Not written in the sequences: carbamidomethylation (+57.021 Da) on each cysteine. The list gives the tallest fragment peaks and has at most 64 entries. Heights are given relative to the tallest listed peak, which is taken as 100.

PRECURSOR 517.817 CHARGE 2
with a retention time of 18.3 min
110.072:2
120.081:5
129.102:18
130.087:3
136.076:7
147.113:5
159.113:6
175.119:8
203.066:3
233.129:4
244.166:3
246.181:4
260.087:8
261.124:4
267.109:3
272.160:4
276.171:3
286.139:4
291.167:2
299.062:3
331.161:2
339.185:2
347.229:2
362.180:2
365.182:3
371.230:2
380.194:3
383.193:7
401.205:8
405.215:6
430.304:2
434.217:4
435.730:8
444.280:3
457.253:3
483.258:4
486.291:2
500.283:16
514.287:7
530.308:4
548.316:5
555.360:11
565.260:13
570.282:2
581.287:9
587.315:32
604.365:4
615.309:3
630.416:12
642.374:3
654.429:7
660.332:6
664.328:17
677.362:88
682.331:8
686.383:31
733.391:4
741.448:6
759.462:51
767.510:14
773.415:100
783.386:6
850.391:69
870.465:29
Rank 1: FKEISALVK
Est. probability: 99%
Mods: none | Elemental formula: C49H83N11O13 | Calculated monoisotopic mass: 1033.6172 Da | Cleavages seen: 6 of 8 | From protein: Isochorismatase-like domain-containing protein (PPAR00522_LOCUS15219, A0A7S0V9V2)
Labelled peaks:
120.081 → F immonium
129.102 → y1-H2O
130.087 → y1-NH3
147.113 → y1
246.181 → y2
272.160 → internal-ISA
276.171 → b2
371.230 → y7-H2O++
401.205 → internal-EISA
405.215 → b3
430.304 → y4
444.280 → y8++
500.283 → b4-H2O
587.315 → b5-H2O
630.416 → y6
741.448 → y7-H2O
759.462 → y7
Likely also present: EHLVPAVLR, charge 2, m/z 517.31; its peaks: y1 175.119, b2 267.109, b3 380.194, y5 555.360, y6 654.429, y7 767.510

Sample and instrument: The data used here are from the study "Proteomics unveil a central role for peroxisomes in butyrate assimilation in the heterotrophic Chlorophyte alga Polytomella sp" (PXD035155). Sampled organism(s): Polytomella sp. SAG 198.80. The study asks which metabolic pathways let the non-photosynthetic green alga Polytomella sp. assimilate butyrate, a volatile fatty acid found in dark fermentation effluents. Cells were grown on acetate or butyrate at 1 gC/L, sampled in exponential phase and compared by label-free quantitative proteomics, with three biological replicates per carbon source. For digestion, trypsin was used. The experiment used Q Exactive HF as its mass spectrometer.